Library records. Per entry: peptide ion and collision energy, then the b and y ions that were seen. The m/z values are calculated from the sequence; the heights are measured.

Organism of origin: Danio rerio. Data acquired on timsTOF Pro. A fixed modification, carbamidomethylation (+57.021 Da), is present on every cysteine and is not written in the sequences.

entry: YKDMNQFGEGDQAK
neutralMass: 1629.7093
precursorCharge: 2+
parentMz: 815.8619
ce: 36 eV
M/Z | RA | annotation
292.17 | 284 | b2+
346.21 | 666 | y3+
407.19 | 999 | b3+
461.24 | 801 | y4+
518.26 | 666 | y5+
538.23 | 432 | b4+
647.30 | 493 | y6+
652.28 | 555 | b5+
704.32 | 506 | y7+
780.33 | 542 | b6+
851.39 | 382 | y8+
927.40 | 432 | b7+
979.45 | 358 | y9+
1093.49 | 370 | y10+
1224.53 | 123 | y11+
1285.52 | 111 | b11+
1339.56 | 456 | y12+
1484.61 | 160 | b13+
$$$$

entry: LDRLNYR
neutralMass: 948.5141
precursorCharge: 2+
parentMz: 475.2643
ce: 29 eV
M/Z | RA | annotation
229.12 | 74 | b2+
338.18 | 151 | y2+
385.22 | 497 | b3+
452.23 | 498 | y3+
498.30 | 149 | b4+
565.31 | 999 | y4+
612.35 | 713 | b5+
721.41 | 97 | y5+
775.41 | 224 | b6+
836.44 | 51 | y6+
$$$$

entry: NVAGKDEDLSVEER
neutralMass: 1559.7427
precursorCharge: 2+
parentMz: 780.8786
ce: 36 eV
M/Z | RA | annotation
214.12 | 427 | b2+
285.16 | 529 | b3+
304.16 | 717 | y2+
342.18 | 606 | b4+
433.20 | 683 | y3+
470.27 | 606 | b5+
532.27 | 265 | y4+
585.30 | 854 | b6+
619.30 | 862 | y5+
714.34 | 589 | b7+
732.39 | 999 | y6+
829.37 | 871 | b8+
847.42 | 162 | y7+
942.45 | 487 | b9+
976.46 | 589 | y8+
1029.48 | 77 | b10+
1091.49 | 230 | y9+
1128.55 | 120 | b11+
1219.58 | 717 | y10+
1257.60 | 444 | b12+
1276.60 | 213 | y11+
1347.64 | 427 | y12+
1386.64 | 162 | b13+
$$$$

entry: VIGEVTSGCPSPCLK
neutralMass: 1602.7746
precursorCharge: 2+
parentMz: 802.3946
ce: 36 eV
M/Z | RA | annotation
270.18 | 999 | b3+
399.22 | 565 | b4+
420.23 | 513 | y3+
498.29 | 697 | b5+
517.28 | 394 | y4+
599.34 | 394 | b6+
604.31 | 118 | y5+
686.37 | 486 | b7+
701.37 | 565 | y6+
743.39 | 579 | b8+
861.40 | 434 | y7+
903.42 | 276 | b9+
918.42 | 118 | y8+
1005.45 | 289 | y9+
1106.50 | 263 | y10+
1205.57 | 276 | y11+
$$$$

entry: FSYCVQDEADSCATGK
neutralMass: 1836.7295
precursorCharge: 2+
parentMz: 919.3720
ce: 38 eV
M/Z | RA | annotation
235.11 | 405 | b2+
376.22 | 506 | y4+
398.17 | 468 | b3+
536.25 | 519 | y5+
558.20 | 493 | b4+
623.28 | 468 | y6+
657.27 | 114 | b5+
738.31 | 999 | y7+
809.35 | 455 | y8+
900.36 | 379 | b7+
938.39 | 139 | y9+
1053.42 | 240 | y10+
1181.47 | 569 | y11+
1215.46 | 139 | b10+
1280.54 | 303 | y12+
$$$$

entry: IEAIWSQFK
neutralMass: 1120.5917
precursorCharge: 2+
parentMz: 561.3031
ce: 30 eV
M/Z | RA | annotation
243.13 | 999 | b2+
294.18 | 480 | y2+
314.17 | 799 | b3+
422.24 | 685 | y3+
427.26 | 128 | b4+
509.27 | 817 | y4+
613.33 | 137 | b5+
695.35 | 154 | y5+
700.37 | 168 | b6+
808.44 | 57 | y6+
879.47 | 123 | y7+
1008.51 | 111 | y8+
$$$$

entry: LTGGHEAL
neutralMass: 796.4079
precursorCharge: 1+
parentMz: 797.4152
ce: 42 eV
M/Z | RA | annotation
329.18 | 92 | b4+
332.18 | 43 | y3+
466.24 | 500 | b5+
469.24 | 999 | y4+
595.28 | 982 | b6+
666.32 | 740 | b7+
684.33 | 124 | y7+
$$$$

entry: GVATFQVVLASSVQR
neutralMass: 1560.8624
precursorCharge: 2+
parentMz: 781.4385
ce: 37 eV
M/Z | RA | annotation
303.18 | 254 | y2+
329.18 | 104 | b4+
476.25 | 528 | b5+
489.28 | 763 | y4+
576.31 | 999 | y5+
604.31 | 848 | b6+
647.35 | 311 | y6+
703.38 | 377 | b7+
760.43 | 565 | y7+
802.45 | 735 | b8+
859.50 | 952 | y8+
915.53 | 132 | b9+
958.57 | 471 | y9+
986.57 | 339 | b10+
1073.60 | 170 | b11+
1086.63 | 207 | y10+
1233.69 | 292 | y11+
1334.74 | 189 | y12+
1405.78 | 85 | y13+
$$$$

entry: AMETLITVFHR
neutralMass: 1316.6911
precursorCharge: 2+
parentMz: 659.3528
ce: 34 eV
M/Z | RA | annotation
203.08 | 195 | b2+
312.18 | 83 | y2+
332.13 | 668 | b3+
433.18 | 308 | b4+
459.25 | 353 | y3+
546.26 | 225 | b5+
558.31 | 360 | y4+
659.34 | 999 | b6+
659.36 | 961 | y5+
772.45 | 406 | y6+
885.53 | 526 | y7+
986.58 | 293 | y8+
1115.62 | 173 | y9+
$$$$

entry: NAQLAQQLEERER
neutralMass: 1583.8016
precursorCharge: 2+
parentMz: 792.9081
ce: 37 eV
M/Z | RA | annotation
314.15 | 380 | b3+
427.23 | 999 | b4+
460.26 | 304 | y3+
498.27 | 119 | b5+
589.31 | 532 | y4+
626.33 | 337 | b6+
718.35 | 152 | y5+
959.49 | 304 | y7+
1125.55 | 98 | b10+
$$$$

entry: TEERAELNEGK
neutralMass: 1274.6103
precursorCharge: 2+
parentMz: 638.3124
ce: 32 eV
M/Z | RA | annotation
204.13 | 157 | y2+
231.10 | 956 | b2+
333.18 | 928 | y3+
360.14 | 300 | b3+
447.22 | 285 | y4+
516.24 | 999 | b4+
560.30 | 414 | y5+
587.28 | 471 | b5+
689.35 | 357 | y6+
716.32 | 913 | b6+
760.38 | 157 | y7+
829.41 | 171 | b7+
916.48 | 728 | y8+
943.45 | 571 | b8+
1045.53 | 285 | y9+
1072.49 | 385 | b9+
1129.51 | 157 | b10+
$$$$

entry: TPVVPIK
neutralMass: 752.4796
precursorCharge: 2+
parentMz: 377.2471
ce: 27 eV
M/Z | RA | annotation
260.20 | 201 | y2+
298.18 | 148 | b3+
357.25 | 999 | y3+
397.24 | 268 | b4+
456.32 | 178 | y4+
494.30 | 34 | b5+
555.39 | 620 | y5+
607.38 | 74 | b6+
652.44 | 181 | y6+
$$$$

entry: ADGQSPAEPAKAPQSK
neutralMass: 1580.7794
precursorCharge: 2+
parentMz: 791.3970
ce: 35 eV
M/Z | RA | annotation
372.15 | 394 | b4+
459.18 | 495 | b5+
459.26 | 990 | y4+
530.29 | 687 | y5+
556.24 | 183 | b6+
627.27 | 220 | b7+
658.39 | 330 | y6+
756.32 | 257 | b8+
826.48 | 999 | y8+
955.52 | 110 | y9+
1026.56 | 174 | y10+
1052.50 | 82 | b11+
1123.61 | 321 | y11+
$$$$

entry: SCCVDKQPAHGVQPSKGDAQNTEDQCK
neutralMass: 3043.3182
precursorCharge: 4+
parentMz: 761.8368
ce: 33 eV
M/Z | RA | annotation
248.07 | 247 | b2+
307.14 | 406 | y2+
408.10 | 524 | b3+
435.20 | 297 | y3+
488.20 | 663 | b8++
507.17 | 158 | b4+
511.71 | 514 | y8++
523.72 | 623 | b9++
550.23 | 425 | y4+
592.25 | 465 | b10++
620.76 | 396 | b11++
622.20 | 445 | b5+
670.30 | 603 | b12++
679.27 | 297 | y5+
697.30 | 277 | y12++
734.33 | 999 | b13++
740.82 | 761 | y13++
780.32 | 99 | y6+
789.35 | 406 | y14++
826.37 | 445 | b15++
853.38 | 406 | y15++
878.35 | 495 | b7+
890.42 | 376 | b16++
894.36 | 356 | y7+
918.93 | 277 | b17++
931.42 | 603 | y17++
976.44 | 386 | b18++
999.95 | 415 | y18++
1011.96 | 425 | b19++
1046.44 | 307 | b9+
1075.99 | 356 | b20++
1084.00 | 396 | y20++
$$$$